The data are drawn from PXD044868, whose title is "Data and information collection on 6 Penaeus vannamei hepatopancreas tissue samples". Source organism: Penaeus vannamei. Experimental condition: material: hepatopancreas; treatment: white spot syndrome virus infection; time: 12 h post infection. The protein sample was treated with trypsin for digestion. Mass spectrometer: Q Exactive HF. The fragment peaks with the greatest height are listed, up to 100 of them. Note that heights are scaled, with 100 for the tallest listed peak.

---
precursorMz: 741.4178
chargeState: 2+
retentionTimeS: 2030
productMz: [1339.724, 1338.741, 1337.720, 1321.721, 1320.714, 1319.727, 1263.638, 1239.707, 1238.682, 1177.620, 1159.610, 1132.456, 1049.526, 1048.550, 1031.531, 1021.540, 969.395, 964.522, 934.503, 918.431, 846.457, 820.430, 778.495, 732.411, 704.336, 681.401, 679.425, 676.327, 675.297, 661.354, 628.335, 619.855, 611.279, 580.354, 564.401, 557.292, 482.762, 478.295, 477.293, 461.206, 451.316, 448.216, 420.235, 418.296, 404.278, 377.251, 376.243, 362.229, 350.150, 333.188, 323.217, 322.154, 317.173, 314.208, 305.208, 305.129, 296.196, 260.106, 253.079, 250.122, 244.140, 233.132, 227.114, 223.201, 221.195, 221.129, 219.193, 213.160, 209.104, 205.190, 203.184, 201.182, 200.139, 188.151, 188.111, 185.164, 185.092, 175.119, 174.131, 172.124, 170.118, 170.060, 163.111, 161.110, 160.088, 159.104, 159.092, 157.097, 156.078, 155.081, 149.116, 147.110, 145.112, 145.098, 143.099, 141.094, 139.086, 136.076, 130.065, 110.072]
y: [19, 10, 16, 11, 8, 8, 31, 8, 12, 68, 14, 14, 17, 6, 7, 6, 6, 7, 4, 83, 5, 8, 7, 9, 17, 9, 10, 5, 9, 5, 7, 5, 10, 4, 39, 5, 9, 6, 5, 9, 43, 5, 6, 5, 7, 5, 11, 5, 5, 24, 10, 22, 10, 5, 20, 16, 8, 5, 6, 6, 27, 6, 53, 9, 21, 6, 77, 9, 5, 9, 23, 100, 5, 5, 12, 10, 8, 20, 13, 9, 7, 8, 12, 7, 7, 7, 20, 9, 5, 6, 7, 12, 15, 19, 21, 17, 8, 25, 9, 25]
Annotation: b8 at 918.43, b2-NH3 at 227.11, y1 at 451.32, y2 at 564.40, b2 at 244.14, b6 at 704.34, y8 at 1238.68, y3 at 679.43, internal PSFEVD at 675.30, prec-H2O++ at 732.41, y4 at 778.50, y8++ at 619.86
Candidates:
  SRPSFEVDIK[iTRAQ8plex], high, 99%
Modifications: an iTRAQ 8-plex tag on K10
Theoretical neutral mass: 1480.8192 Da
Precursor error: +1.2 ppm
Matched intensity: 22%
Backbone bonds with an ion: 5 of 9
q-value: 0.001
Order taken from the database: S1-R2, P3-E6